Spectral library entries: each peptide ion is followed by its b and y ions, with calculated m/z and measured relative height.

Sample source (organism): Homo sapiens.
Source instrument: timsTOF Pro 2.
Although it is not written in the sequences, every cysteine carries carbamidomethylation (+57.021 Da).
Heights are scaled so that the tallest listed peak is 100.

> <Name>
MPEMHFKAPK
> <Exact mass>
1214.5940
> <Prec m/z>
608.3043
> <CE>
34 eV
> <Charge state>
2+
244.166 ... 79.8 y2; 315.203 ... 43.8 y3; 358.143 ... 100.0 b3; 443.298 ... 46.1 y4; 489.184 ... 24.7 b4; 590.366 ... 60.7 y5; 626.242 ... 77.5 b5; 727.425 ... 11.2 y6; 773.311 ... 43.8 b6; 858.465 ... 23.6 y7;
901.406 ... 30.3 b7; 972.443 ... 51.7 b8; 987.508 ... 11.2 y8; 1084.561 ... 29.2 y9
$$$$

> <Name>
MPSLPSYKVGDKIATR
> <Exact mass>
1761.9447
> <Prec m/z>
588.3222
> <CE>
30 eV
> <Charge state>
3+
316.133 ... 35.1 b3; 347.204 ... 28.4 y3; 429.217 ... 20.2 b4; 430.253 ... 41.8 y8^2; 452.733 ... 48.5 b8^2; 460.288 ... 30.6 y4; 494.301 ... 38.8 y9^2; 575.833 ... 24.6 y10^2; 588.383 ... 33.6 y5; 619.349 ... 39.6 y11^2;
652.339 ... 17.2 b12^2; 667.875 ... 76.9 y12^2; 703.410 ... 9.7 y6; 724.417 ... 33.6 y13^2; 760.431 ... 100.0 y7; 767.933 ... 31.3 y14^2; 816.459 ... 18.7 y15^2; 859.500 ... 7.5 y8; 1150.658 ... 17.2 y10; 1175.577 ... 42.5 b11;
1237.690 ... 8.2 y11; 1334.743 ... 22.4 y12
$$$$

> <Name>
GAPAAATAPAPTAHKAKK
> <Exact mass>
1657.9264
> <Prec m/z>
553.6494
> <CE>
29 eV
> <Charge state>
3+
226.119 ... 10.9 b3; 275.208 ... 16.1 y2; 297.156 ... 25.8 b4; 346.245 ... 10.1 y3; 368.193 ... 20.2 b5; 392.245 ... 17.3 y7^2; 439.230 ... 17.3 b6; 440.772 ... 100.0 y8^2; 474.340 ... 24.2 y4; 476.290 ... 21.4 y9^2;
524.817 ... 44.8 y10^2; 560.335 ... 30.2 y11^2; 593.304 ... 9.7 b14^2; 610.859 ... 9.3 y12^2; 611.315 ... 27.0 b8; 611.399 ... 14.5 y5; 646.378 ... 9.3 y13^2; 681.896 ... 28.6 y14^2; 682.436 ... 24.6 y6; 692.870 ... 10.1 b16^2;
717.415 ... 20.6 y15^2; 765.941 ... 4.4 y16^2; 783.484 ... 18.5 y7; 880.536 ... 26.2 y8; 951.573 ... 25.8 y9; 1048.626 ... 48.0 y10; 1119.663 ... 14.9 y11; 1220.711 ... 19.0 y12
$$$$

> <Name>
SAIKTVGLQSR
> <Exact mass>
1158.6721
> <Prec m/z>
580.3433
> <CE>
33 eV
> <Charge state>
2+
272.160 ... 50.0 b3; 501.303 ... 36.7 b5; 503.294 ... 27.5 y4; 560.315 ... 50.0 y5; 600.372 ... 10.2 b6; 659.383 ... 29.6 y6; 760.431 ... 100.0 y7; 888.526 ... 39.8 y8; 985.568 ... 15.3 b10
$$$$

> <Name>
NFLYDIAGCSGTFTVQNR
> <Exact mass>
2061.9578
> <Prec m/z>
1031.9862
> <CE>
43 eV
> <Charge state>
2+
262.119 ... 19.0 b2; 289.162 ... 68.3 y2; 375.203 ... 50.8 b3; 417.220 ... 100.0 y3; 516.289 ... 71.4 y4; 538.266 ... 17.5 b4; 617.337 ... 76.2 y5; 653.293 ... 17.5 b5; 764.405 ... 74.6 y6; 766.377 ... 39.7 b6;
837.414 ... 36.5 b7; 865.453 ... 15.9 y7; 894.436 ... 76.2 b8; 922.474 ... 46.0 y8; 1009.506 ... 44.4 y9; 1054.466 ... 55.6 b9; 1169.537 ... 85.7 y10; 1198.520 ... 20.6 b11; 1226.558 ... 84.1 y11; 1297.595 ... 47.6 y12;
1299.567 ... 42.8 b12; 1410.679 ... 74.6 y13; 1446.636 ... 50.8 b13; 1525.706 ... 54.0 y14; 1547.683 ... 36.5 b14; 1688.770 ... 20.6 y15
$$$$

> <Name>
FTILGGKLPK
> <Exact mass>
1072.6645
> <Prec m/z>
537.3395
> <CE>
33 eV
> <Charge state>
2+
244.166 ... 21.6 y2; 357.250 ... 45.1 y3; 599.388 ... 74.5 y6; 712.472 ... 25.5 y7; 825.556 ... 100.0 y8; 926.603 ... 74.5 y9; 927.566 ... 56.9 b9
$$$$

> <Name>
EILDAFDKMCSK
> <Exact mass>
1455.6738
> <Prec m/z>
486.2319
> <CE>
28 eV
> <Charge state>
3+
234.145 ... 43.8 y2; 384.673 ... 38.8 y6^2; 394.175 ... 20.7 y3; 458.207 ... 40.5 y7^2; 493.725 ... 57.9 y8^2; 525.216 ... 41.3 y4; 551.239 ... 100.0 y9^2; 607.781 ... 36.4 y10^2; 653.311 ... 78.5 y5; 768.338 ... 40.5 y6;
915.406 ... 16.5 y7; 986.443 ... 33.1 y8; 1101.470 ... 17.4 y9
$$$$